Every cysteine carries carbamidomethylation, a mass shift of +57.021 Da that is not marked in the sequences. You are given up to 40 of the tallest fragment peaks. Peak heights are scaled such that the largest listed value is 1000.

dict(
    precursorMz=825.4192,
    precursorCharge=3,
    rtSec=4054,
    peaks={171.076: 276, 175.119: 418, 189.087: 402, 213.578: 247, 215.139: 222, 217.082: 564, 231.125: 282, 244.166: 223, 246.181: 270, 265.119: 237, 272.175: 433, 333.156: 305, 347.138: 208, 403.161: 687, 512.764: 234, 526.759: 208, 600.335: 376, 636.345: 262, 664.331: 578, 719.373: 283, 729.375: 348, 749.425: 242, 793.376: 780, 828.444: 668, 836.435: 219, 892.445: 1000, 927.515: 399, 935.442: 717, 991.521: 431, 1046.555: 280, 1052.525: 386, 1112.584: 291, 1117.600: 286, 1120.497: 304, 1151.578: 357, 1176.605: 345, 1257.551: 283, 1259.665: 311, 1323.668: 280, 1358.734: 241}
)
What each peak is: 246.181: y2; 664.331: y6; 793.376: y7; 892.445: y8; 991.521: y9; 1176.605: y11; 1323.668: y12; 217.082: b2; 403.161: b3; 1052.525: b9; 526.759: b9^2; 1151.578: b10; 600.335: y6-CH4SO; 729.375: y7-CH4SO; 828.444: y8-CH4SO; 927.515: y9-CH4SO; 1259.665: y12-CH4SO; 1358.734: y13-CH4SO; 935.442: b8-H2O; 189.087: a2; 333.156: int. FGQ
Proposed sequence: TDWLDGKHVVFGQVVEGM(+15.99)DVVK
Chance of being right: 0.90
Modified residues: oxidation on M18 | Mass error: +1.9 ppm | Matched intensity: 65% | Neutral mass: 2473.236 Da

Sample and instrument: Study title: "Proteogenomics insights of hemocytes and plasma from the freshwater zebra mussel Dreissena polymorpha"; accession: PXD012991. Sampled organism(s): Dreissena polymorpha. Peptides were produced with trypsin as the protease. The peptides were measured on Q Exactive.